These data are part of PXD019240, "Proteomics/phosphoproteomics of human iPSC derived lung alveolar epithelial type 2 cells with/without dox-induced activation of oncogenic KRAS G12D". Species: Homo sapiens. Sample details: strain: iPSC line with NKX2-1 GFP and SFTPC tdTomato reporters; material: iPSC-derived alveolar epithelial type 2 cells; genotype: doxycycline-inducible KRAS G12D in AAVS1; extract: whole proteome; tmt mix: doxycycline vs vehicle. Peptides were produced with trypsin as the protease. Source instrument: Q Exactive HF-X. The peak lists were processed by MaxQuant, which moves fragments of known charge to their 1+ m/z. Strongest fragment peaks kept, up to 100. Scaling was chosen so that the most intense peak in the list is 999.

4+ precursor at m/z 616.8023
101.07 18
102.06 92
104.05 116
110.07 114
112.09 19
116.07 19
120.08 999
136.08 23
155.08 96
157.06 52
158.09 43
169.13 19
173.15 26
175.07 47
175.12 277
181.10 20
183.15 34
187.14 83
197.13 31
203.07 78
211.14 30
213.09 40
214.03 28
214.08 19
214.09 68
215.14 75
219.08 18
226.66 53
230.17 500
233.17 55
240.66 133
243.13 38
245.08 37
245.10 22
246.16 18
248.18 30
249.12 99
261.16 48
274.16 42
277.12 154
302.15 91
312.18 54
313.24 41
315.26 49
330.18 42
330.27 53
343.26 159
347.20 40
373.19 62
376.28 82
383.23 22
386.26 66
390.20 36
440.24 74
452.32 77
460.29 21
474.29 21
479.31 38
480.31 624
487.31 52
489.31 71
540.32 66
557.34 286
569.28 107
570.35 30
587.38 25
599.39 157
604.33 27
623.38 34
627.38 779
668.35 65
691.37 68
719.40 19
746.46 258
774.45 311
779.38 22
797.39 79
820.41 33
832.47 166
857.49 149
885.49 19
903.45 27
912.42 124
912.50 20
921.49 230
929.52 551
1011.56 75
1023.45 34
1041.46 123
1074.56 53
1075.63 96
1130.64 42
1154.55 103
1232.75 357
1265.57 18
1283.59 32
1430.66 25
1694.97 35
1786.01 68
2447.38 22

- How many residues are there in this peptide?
  18 residues.

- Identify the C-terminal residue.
  That is arginine (R).

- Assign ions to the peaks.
  101.07 = imm. Q, 102.06 = imm. E, 104.05 = imm. M, 110.07 = imm. H, 112.09 = imm. R-NH3, 120.08 = imm. F, 158.09 = y1-NH3, 175.07 = a2, 175.12 = y1, 203.07 = b2, 230.17 = tag ion, 312.18 = y2, 390.20 = int. IFE, 440.24 = y3, 569.28 = y4, 604.33 = int. DMK[TMT6plex], 668.35 = y5, 691.37 = b4, 719.40 = int. MK[TMT6plex]ET, 779.38 = y6-H2O, 797.39 = y6, 820.41 = b5, 903.45 = b6-H2O, 912.42 = y7, 1023.45 = y8-H2O, 1041.46 = y8, 1154.55 = y9, 1265.57 = y10-H2O, 1283.59 = y10, 1430.66 = y11

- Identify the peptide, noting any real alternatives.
  SDMK[TMT6plex]ETIFELEDEVEQHR
Est. probability: 0.99

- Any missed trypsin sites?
  1, C-terminal to K4.